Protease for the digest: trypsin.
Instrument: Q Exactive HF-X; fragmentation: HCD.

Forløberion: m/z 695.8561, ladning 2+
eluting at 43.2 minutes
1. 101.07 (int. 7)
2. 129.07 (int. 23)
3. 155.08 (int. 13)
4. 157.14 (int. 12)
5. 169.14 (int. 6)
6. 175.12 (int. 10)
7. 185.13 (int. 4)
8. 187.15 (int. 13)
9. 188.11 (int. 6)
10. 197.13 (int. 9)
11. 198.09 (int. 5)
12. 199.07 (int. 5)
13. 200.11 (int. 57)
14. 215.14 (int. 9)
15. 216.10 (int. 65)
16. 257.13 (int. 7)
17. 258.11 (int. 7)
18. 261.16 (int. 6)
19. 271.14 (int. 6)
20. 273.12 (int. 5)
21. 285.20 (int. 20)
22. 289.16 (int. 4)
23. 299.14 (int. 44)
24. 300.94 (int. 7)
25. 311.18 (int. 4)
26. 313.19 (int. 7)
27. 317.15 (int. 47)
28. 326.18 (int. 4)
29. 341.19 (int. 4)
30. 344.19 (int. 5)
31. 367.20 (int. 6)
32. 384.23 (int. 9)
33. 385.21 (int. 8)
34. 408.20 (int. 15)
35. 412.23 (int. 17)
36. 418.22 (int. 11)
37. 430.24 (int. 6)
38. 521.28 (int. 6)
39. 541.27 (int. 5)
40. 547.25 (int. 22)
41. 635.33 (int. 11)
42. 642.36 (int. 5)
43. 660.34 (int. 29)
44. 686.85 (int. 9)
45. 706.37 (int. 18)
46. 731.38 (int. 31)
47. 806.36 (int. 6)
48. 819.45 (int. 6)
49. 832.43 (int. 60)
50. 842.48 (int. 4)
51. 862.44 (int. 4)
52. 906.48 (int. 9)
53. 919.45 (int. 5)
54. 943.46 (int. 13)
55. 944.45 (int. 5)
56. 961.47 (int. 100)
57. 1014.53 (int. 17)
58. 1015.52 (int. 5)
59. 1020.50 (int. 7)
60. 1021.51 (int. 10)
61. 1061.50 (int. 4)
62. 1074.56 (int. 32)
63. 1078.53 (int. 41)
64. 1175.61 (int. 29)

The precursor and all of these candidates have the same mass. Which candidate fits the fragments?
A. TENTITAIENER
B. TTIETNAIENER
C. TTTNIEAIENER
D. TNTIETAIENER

Answer: D, TNTIETAIENER. How many b and y ions match? 5 for A, 4 for B, 4 for C and 11 for D.

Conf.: 0.99
Labelled peaks: 175.12: y1; 547.25: y4; 660.34: y5; 731.38: y6; 832.43: y7; 961.47: y8; 1074.56: y9; 1175.61: y10; 216.10: b2; 317.15: b3; 430.24: b4; 943.46: y8-H2O; 944.45: y8-NH3; 198.09: b2-H2O; 199.07: b2-NH3; 299.14: b3-H2O; 412.23: b4-H2O; 541.27: b5-H2O; 188.11: a2; 289.16: a3; 686.85: parent-H2O^2; 157.14: internal AI-CO; 185.13: internal AI; 187.15: internal TI-CO; 197.13: internal TI-H2O; 215.14: internal TI
Likely interfering peptide: GAAIGDSLANIM(+15.99)NK, charge 2, m/z 695.86; its peaks: 129.07: b2; 200.11: b3; 261.16: y2; 313.19: b4; 408.20: y3; 521.28: y4; 635.33: y5; 706.37: y6; 819.45: y7; 906.48: y8; 1021.51: y9; 1078.53: y10